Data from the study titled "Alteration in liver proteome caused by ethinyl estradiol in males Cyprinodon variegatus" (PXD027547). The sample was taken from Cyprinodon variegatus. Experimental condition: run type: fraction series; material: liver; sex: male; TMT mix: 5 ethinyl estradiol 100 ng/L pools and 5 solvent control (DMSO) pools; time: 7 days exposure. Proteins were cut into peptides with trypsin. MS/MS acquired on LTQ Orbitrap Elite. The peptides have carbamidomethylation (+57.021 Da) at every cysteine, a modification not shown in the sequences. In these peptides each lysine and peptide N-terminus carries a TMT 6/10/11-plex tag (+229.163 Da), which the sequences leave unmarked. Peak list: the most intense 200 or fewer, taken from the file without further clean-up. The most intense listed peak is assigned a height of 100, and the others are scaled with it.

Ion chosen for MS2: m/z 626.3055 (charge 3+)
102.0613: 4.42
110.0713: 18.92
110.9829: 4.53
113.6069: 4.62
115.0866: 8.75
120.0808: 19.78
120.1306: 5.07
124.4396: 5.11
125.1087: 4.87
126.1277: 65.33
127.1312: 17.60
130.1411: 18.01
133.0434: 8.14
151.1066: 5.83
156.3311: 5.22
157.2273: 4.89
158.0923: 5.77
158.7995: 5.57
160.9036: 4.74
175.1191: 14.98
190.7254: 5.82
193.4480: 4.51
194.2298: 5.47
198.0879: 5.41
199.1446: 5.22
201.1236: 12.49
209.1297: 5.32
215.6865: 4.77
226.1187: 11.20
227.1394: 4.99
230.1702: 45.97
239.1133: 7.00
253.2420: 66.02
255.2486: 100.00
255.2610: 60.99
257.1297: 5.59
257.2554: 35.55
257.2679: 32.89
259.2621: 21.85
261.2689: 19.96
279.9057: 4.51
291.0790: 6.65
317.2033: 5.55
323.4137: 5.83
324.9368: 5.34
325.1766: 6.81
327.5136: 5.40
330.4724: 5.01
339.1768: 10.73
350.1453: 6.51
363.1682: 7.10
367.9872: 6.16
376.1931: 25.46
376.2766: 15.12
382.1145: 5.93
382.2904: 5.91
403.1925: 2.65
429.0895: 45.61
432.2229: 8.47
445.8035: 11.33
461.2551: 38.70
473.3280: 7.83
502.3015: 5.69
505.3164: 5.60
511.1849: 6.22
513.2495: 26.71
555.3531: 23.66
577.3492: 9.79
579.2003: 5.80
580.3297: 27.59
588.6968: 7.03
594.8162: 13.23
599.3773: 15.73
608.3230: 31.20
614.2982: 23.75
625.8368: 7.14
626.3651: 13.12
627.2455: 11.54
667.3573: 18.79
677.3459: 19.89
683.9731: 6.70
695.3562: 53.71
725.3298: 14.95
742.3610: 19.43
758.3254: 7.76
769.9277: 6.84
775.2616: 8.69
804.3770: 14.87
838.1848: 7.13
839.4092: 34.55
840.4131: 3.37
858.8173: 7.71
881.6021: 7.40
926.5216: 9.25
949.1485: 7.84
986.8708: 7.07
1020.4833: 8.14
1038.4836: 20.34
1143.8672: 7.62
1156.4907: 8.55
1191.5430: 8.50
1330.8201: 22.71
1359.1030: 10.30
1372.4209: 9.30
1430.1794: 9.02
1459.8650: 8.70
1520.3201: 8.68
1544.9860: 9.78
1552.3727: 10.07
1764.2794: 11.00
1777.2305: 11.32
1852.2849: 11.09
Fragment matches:
reporter ion 126.1277
b5 695.3562
whole tag 230.1702
b3 461.2551
y7 839.4092
b4 608.3230
a4 580.3297
y4 513.2495
y3 376.1931
y5 614.2982
b8 1038.4836
b5-H2O 677.3459
Imm-F 120.0808
y6 742.3610
Imm-H 110.0713
a5 667.3573
reporter ion 130.1411
reporter ion 127.1312
y1 175.1191
y6-NH3 725.3298
b8-H2O 1020.4833
y6-NH3²⁺ 363.1682
y1-NH3 158.0923
y4²⁺ 257.1297
b1 317.2033
y7 13C 840.4131
Potential peptides:
#1 SSGFSLDDPQTHSNR (secure, 99%)
Error: +1.7 ppm | Explained intensity: 37% | Cleavages seen: 10 of 14 | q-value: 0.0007 | Protein: Heat shock protein 90, alpha (cytosolic), class B member 1 (A0A3Q2DPU2) | Protein positions: 664-678 | Organism: Cyprinodon variegatus | Termini: one end was not made by the enzyme | Residues whose order the peaks leave open: S2-G3, L6-D8, S13-N14